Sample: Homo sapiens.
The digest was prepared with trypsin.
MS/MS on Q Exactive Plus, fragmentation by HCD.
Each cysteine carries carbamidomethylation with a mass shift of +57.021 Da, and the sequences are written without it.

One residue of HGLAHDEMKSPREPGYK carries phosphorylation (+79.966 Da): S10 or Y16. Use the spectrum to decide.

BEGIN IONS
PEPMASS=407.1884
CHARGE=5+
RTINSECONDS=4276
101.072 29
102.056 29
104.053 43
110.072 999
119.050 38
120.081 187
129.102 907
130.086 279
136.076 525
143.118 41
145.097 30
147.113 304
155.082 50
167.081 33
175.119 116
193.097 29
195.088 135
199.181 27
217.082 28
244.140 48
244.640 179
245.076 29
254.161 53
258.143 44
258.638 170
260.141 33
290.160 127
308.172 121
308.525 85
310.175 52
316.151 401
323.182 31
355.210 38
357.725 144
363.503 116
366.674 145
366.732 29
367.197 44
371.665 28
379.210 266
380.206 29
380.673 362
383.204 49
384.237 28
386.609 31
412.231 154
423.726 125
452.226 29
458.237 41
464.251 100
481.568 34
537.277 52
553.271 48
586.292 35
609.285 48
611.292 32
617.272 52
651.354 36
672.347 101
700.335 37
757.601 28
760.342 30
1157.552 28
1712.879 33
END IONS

ion(s): y2 at 310.175, y7²⁺ at 423.726 and y4 at 464.251 | fits: S10 | does not fit: Y16. The peptide is HGLAHDEMKS[Phospho]PREPGYK; the site is S10.

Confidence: 99%
Annotation:
| m/z | ion |
|---|---|
| 102.056 | imm. E |
| 104.053 | imm. M |
| 110.072 | imm. H |
| 129.102 | y1-H2O |
| 130.086 | y1-NH3 |
| 136.076 | imm. Y |
| 147.113 | y1 |
| 155.082 | int PG |
| 195.088 | b2 |
| 217.082 | int DE-CO |
| 245.076 | int DE |
| 254.161 | int PR |
| 258.638 | b5²⁺ |
| 260.141 | int MK |
| 290.160 | b3-H2O |
| 308.172 | b3 |
| 310.175 | y2 |
| 316.151 | b6²⁺ |
| 367.197 | y3 |
| 371.665 | b7-H2O²⁺ |
| 379.210 | b4 |
| 380.673 | b7²⁺ |
| 383.204 | int PRE |
| 423.726 | y7²⁺ |
| 458.237 | y8-H3PO4²⁺ |
| 464.251 | y4 |
| 537.277 | int PREPG |
| 760.342 | b7 |